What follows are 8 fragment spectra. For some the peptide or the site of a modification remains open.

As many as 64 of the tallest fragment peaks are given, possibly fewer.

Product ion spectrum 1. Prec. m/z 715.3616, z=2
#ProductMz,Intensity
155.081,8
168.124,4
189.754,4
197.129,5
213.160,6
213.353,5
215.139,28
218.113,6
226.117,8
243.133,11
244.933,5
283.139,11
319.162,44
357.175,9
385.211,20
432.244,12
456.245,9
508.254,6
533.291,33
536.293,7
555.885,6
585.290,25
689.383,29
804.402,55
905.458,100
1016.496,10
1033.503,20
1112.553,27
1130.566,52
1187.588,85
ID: LEGPQTDGVTIGDK, 99%
Fragment annotation: 155.081 is int(GP), 215.139 is a2, 226.117 is int(PQ), 243.133 is b2, 283.139 is int(GPQ), 319.162 is y3, 432.244 is y4, 508.254 is y10-H2O++, 533.291 is y5, 585.290 is y12-H2O++, 689.383 is y7, 804.402 is y8, 905.458 is y9, 1016.496 is y10-NH3, 1033.503 is y10, 1112.553 is y11-H2O, 1130.566 is y11, 1187.588 is y12

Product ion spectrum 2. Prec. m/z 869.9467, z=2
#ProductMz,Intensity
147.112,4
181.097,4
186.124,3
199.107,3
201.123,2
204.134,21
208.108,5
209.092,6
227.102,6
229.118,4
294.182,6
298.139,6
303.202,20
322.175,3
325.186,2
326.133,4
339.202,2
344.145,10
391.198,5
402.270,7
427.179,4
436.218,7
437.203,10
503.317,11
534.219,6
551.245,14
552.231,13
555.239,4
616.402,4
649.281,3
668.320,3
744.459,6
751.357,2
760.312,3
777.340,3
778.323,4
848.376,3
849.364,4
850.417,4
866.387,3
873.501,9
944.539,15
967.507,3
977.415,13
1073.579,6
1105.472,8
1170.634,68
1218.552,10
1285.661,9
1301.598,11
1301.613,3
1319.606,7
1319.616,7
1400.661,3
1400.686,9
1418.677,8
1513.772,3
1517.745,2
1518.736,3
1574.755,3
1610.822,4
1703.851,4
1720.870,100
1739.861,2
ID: QPLDDPEAEQLTVVGK, 99%
Fragment annotation: 147.112 is y1, 186.124 is y2-H2O, 199.107 is int(PE-CO), 201.123 is int(TV), 204.134 is y2, 208.108 is b2-H2O, 209.092 is b2-NH3, 227.102 is int(PE), 229.118 is int(LD), 298.139 is int(PEA), 303.202 is y3, 322.175 is b3-NH3, 339.202 is b3, 344.145 is int(LDD), 402.270 is y4, 427.179 is int(PEAE), 436.218 is b4-H2O, 437.203 is b4-NH3, 503.317 is y5, 551.245 is b5-H2O, 552.231 is b5-NH3, 555.239 is int(PEAEQ), 616.402 is y6, 649.281 is b6-NH3, 668.320 is int(PEAEQL), 744.459 is y7, 777.340 is b7-H2O, 778.323 is b7-NH3, 848.376 is b8-H2O, 849.364 is b8-NH3, 866.387 is b8, 873.501 is y8, 944.539 is y9, 977.415 is b9-H2O, 1073.579 is y10, 1105.472 is b10-H2O, 1170.634 is y11, 1218.552 is b11-H2O, 1285.661 is y12, 1319.616 is b12-H2O, 1400.686 is y13, 1418.677 is b13-H2O, 1513.772 is y14, 1517.745 is b14-H2O, 1518.736 is b14-NH3, 1574.755 is b15-H2O, 1610.822 is y15

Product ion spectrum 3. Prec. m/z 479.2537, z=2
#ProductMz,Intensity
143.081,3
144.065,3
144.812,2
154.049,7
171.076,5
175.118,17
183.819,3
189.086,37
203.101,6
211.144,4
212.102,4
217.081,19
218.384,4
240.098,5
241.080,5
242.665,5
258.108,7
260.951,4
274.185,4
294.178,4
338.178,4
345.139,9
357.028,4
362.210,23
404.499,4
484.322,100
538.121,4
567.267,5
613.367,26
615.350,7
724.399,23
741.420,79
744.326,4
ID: SEQEPLVR, 98%
Fragment annotation: 175.118 is y1, 189.086 is a2, 211.144 is int(PL), 217.081 is b2, 240.098 is int(EQ-H2O), 242.665 is y4++, 258.108 is int(EQ), 274.185 is y2, 345.139 is b3, 362.210 is y6-H2O++, 484.322 is y4, 613.367 is y5, 724.399 is y6-NH3, 741.420 is y6

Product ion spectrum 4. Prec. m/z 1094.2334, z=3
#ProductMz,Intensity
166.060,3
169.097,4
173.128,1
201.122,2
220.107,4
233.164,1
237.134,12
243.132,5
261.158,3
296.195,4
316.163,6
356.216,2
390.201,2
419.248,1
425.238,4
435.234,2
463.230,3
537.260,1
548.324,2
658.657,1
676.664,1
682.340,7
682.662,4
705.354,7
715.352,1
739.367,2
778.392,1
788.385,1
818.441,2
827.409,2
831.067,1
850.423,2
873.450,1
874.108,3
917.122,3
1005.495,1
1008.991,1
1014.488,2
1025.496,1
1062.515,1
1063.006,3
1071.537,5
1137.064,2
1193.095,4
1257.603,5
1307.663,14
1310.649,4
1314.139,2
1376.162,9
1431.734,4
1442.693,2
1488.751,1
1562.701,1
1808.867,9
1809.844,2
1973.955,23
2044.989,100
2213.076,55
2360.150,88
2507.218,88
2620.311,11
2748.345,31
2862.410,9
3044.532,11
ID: VHPTLGSGTAETRPPENTQAPAFFLELLSLS, 90%
Fragment annotation: 169.097 is int(AP), 201.122 is y2-H2O, 233.164 is int(FL-CO), 237.134 is b2, 243.132 is int(LE), 261.158 is int(FL), 316.163 is int(PAF), 356.216 is int(LEL), 390.201 is int(FLE), 419.248 is y4, 435.234 is b4, 463.230 is int(PAFF), 548.324 is b5, 705.354 is int(PAFFLE), 850.423 is b9, 1014.488 is b20-NH3++, 1062.515 is b21-H2O++, 1063.006 is b21-NH3++, 1071.537 is b21++, 1307.663 is b13, 1310.649 is b25++, 1431.734 is b27++, 1973.955 is b19, 2044.989 is b20, 2213.076 is b22, 2360.150 is b23, 2507.218 is b24, 2620.311 is b25, 2862.410 is b27, 3044.532 is y29

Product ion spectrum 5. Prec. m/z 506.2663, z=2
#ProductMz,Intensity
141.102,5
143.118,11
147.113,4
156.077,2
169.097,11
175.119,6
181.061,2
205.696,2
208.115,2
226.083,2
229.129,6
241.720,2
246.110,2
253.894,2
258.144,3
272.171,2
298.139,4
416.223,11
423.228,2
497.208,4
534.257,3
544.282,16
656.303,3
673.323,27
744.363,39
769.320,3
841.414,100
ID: GLPAEQGSPR, 99%
Fragment annotation: 141.102 is int(PA-CO), 143.118 is a2, 169.097 is int(PA), 175.119 is y1, 272.171 is y2, 298.139 is int(PAE), 416.223 is y4, 544.282 is y5, 656.303 is y6-NH3, 673.323 is y6, 744.363 is y7, 841.414 is y8

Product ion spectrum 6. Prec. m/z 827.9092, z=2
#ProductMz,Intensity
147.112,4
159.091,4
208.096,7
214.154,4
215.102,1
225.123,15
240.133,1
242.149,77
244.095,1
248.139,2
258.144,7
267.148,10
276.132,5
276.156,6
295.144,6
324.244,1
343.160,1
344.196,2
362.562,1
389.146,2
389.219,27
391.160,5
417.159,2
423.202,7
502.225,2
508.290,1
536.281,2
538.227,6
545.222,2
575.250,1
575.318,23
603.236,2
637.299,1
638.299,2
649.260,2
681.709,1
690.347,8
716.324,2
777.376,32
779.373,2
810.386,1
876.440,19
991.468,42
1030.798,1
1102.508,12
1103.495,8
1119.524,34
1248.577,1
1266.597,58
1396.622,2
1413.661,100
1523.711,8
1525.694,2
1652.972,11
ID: LQFFQDVSDWLEK, 99%
Fragment annotation: 147.112 is y1, 159.091 is immonium W, 214.154 is a2, 215.102 is int(DV), 225.123 is b2-NH3, 242.149 is b2, 248.139 is int(QF-CO), 258.144 is y2-H2O, 267.148 is int(FF-CO), 276.132 is int(QF), 276.156 is y2, 295.144 is int(FF), 343.160 is int(QDV), 389.146 is int(SDW), 389.219 is b3, 391.160 is int(FQD), 417.159 is int(DVSD), 423.202 is int(QFF), 502.225 is int(SDWL), 508.290 is a4, 536.281 is b4, 538.227 is int(FFQD), 575.318 is y4, 690.347 is y5, 777.376 is y6, 779.373 is b6, 876.440 is y7, 991.468 is y8, 1102.508 is y9-NH3, 1119.524 is y9, 1248.577 is b10-H2O, 1266.597 is b10, 1396.622 is y11-NH3, 1413.661 is y11, 1523.711 is y12-H2O

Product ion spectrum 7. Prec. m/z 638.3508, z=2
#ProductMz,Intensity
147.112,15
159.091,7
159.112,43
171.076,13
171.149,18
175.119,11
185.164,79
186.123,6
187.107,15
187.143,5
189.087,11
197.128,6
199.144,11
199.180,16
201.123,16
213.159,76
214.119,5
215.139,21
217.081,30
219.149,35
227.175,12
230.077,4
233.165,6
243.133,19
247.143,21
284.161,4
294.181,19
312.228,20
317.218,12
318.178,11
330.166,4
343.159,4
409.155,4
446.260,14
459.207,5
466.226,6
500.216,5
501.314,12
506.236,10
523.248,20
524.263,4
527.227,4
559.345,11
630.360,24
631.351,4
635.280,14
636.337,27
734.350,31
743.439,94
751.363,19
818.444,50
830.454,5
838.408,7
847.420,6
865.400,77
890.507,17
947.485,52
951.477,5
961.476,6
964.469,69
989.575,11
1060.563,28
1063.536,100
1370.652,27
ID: LVVVNDLGGDFK, 99%
Fragment annotation: 147.112 is y1, 171.149 is int(VV-CO), 185.164 is a2, 186.123 is int(VN-CO), 199.144 is int(VV), 213.159 is b2, 214.119 is int(VN), 230.077 is int(ND), 294.181 is y2, 312.228 is b3, 343.159 is int(NDL), 466.226 is y4, 523.248 is y5, 636.337 is y6, 751.363 is y7, 865.400 is y8, 964.469 is y9, 1063.536 is y10

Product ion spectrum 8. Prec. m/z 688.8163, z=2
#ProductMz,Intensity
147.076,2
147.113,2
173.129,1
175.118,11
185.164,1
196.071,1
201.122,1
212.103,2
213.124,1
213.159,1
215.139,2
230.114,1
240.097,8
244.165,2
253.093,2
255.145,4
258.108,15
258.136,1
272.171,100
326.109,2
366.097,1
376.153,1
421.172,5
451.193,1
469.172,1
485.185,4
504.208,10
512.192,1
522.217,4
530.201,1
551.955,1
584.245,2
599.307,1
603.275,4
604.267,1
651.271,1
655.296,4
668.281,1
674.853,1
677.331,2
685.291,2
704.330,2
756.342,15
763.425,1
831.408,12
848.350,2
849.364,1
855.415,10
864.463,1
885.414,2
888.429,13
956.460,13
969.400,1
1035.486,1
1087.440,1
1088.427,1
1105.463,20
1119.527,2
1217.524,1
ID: [+27.9949]-TQYTVTMHDPR, 65%; T[+27.9949]QYTVTMHDPR, 25%
The peaks do not settle the modification site.
Fragment annotation under the best match: 173.129 is int(TV-CO), 175.118 is y1, 201.122 is int(TV), 230.114 is a2, 240.097 is b2-H2O, 253.093 is int(HD), 255.145 is y2-NH3, 258.108 is b2, 272.171 is y2, 421.172 is b3, 504.208 is b4-H2O, 522.217 is b4, 603.275 is b5-H2O, 604.267 is b5-NH3, 655.296 is y5, 704.330 is b6-H2O, 756.342 is y6, 855.415 is y7, 956.460 is y8, 1087.440 is b9-H2O, 1088.427 is b9-NH3, 1105.463 is b9, 1119.527 is y9

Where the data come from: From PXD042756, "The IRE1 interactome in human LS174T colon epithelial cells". The biological material was derived from Homo sapiens. The enzyme used for digestion was trypsin. Spectra from Q Exactive. Fragment peaks have been charge-reduced to 1+ wherever their charge could be determined.